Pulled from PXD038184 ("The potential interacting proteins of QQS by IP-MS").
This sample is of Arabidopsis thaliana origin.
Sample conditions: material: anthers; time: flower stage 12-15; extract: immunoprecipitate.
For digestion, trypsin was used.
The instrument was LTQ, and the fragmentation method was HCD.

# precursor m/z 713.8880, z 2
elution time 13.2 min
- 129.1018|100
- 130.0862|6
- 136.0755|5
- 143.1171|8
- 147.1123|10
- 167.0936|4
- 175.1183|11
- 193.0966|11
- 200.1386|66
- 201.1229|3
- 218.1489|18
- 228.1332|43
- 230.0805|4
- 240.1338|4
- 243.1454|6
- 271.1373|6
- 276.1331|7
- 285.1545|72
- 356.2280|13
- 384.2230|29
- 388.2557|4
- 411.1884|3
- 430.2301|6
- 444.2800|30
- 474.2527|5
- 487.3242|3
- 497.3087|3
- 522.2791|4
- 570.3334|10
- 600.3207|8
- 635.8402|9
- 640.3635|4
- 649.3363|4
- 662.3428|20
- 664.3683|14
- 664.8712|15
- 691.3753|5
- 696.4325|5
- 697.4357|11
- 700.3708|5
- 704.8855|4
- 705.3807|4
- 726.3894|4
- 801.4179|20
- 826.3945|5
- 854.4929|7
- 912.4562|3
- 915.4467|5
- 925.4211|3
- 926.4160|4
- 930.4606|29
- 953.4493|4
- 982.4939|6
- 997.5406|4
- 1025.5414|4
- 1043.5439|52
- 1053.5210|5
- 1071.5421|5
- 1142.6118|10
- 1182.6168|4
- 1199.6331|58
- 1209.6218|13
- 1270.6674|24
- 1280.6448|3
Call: [Carbamidomethyl]-VAGVLETNRPDAK
Conf.: 0.80
Other possibilities: none of these 0.20
Fragment matches: 147.1123 y1 +K, 218.1489 y2 +A, 430.2301 y4 +PD, 700.3708 y6 +NR, 801.4179 y7 +T, 930.4606 y8 +E, 1043.5439 y9 +L, 522.2791 y9²⁺, 1142.6118 y10 +V, 1199.6331 y11 +G, 600.3207 y11²⁺, 1270.6674 y12 +A, 635.8402 y12²⁺, 228.1332 b2 +[Carbamidomethyl]-VA, 285.1545 b3 +G, 384.2230 b4 +V, 497.3087 b5 +L, 997.5406 b9, 1209.6218 b11 +PD, 1280.6448 b12 +A, 130.0862 y1-NH3, 201.1229 y2-NH3, 912.4562 y8-H2O, 1025.5414 y9-H2O, 1182.6168 y11-NH3, 129.1018 a1, 200.1386 a2, 356.2280 a4